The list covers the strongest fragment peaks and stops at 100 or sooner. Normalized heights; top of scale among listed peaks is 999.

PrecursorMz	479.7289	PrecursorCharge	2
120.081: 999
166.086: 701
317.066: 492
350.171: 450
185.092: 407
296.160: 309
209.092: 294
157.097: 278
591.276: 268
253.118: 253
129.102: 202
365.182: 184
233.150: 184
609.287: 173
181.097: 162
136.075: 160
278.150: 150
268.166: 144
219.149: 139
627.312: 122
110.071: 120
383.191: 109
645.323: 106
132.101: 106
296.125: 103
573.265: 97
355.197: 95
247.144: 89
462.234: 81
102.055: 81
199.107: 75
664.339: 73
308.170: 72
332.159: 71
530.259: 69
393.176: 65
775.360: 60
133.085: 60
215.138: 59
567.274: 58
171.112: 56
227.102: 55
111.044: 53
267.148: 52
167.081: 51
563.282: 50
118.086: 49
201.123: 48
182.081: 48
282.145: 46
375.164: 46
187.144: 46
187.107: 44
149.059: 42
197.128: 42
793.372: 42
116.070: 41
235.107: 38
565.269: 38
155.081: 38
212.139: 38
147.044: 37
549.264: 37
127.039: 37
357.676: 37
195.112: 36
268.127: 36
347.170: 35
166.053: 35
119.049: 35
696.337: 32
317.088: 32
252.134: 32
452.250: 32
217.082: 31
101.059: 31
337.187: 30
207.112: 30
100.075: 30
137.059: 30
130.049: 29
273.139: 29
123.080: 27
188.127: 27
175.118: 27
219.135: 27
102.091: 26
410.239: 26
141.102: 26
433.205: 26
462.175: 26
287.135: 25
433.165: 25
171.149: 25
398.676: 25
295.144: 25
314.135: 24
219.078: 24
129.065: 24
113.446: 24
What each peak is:
y1 +F	166.086
y2 +S	253.118
y3 +P	350.171
y6 +PPT	645.323
b2 +EP	227.102
b3 +S	314.135
b6 +PPT	609.287
b8 +PS	793.372
y2-H2O	235.107
y3-H2O	332.159
y4-H2O	433.205
y5-H2O	530.259
y6-H2O	627.312
b2-H2O	209.092
b3-H2O	296.125
b4-H2O	393.176
b6-H2O	591.276
b8-H2O	775.360
a1	102.055
a2	199.107
int(PS-CO)	157.097
int(PS-H2O)	167.081
int(PS)	185.092
int(PP)	195.112
int(PPT-H2O)	278.150
int(PSP)	282.145
int(PPT)	296.160
int(SPPT)	383.191
imm F	120.081
Ranking:
  EPSPPTPSF | 0.99
Mods: none
Error: -1.2 ppm
Cleavages seen: 5 of 8
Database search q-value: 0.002
Precursor neutral mass: 957.443 Da
Order not fixed by the main ion series: E1-P2, P4-T6

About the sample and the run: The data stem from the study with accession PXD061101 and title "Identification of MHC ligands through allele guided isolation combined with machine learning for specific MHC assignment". The biological material was derived from Homo sapiens. Conditions of this sample: strain: LP-1; material: cell line MHC class I immunopeptides; extract: 20% acetonitrile C18 elution. Enzyme: none (no digestion step). Peptides were fragmented with HCD and the spectra were recorded on Q Exactive.